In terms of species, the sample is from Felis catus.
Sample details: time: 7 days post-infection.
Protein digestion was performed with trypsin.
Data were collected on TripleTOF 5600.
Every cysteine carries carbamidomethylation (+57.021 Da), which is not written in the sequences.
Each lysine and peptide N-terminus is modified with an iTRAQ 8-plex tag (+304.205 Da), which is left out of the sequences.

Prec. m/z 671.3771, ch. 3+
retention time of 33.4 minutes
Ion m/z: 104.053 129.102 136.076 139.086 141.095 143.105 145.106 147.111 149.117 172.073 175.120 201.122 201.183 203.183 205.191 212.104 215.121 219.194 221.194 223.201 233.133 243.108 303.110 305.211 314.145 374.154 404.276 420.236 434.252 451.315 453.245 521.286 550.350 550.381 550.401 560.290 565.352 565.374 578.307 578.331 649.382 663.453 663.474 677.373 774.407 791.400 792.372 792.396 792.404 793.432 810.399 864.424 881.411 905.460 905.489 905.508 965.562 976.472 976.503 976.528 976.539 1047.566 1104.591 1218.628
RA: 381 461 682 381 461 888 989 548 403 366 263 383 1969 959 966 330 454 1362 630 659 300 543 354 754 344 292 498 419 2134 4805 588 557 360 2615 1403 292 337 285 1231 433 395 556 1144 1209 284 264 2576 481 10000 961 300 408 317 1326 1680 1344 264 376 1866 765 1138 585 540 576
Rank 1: ESGVDIAAGNMLVK (99%)
Formula: C73[13C]14H150N22[15N]2O27S | Monoisotopic mass: 2011.1233 Da | Error: -6.9 ppm | Intensity explained: 52% | Cleavages seen: 13 of 13 | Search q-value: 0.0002 | Species: Felis catus | Observed mass: 2011.109 Da | Order not fixed by the main ion series: none
Ion assignments:
792.404  b5
451.315  y1
550.381  y2
434.252  b1
905.489  b6
578.307  b3
677.373  b4
663.474  y3
976.528  b7
305.211  tag ion
1047.566  b8
1218.628  b10
521.286  b2
243.108  AGN internal
1104.591  b9
649.382  a4
104.053  M immonium
172.073  GN internal
303.110  GNM internal
314.145  AAGN internal
560.290  b3-H2O
774.407  b5-H2O
965.562  y6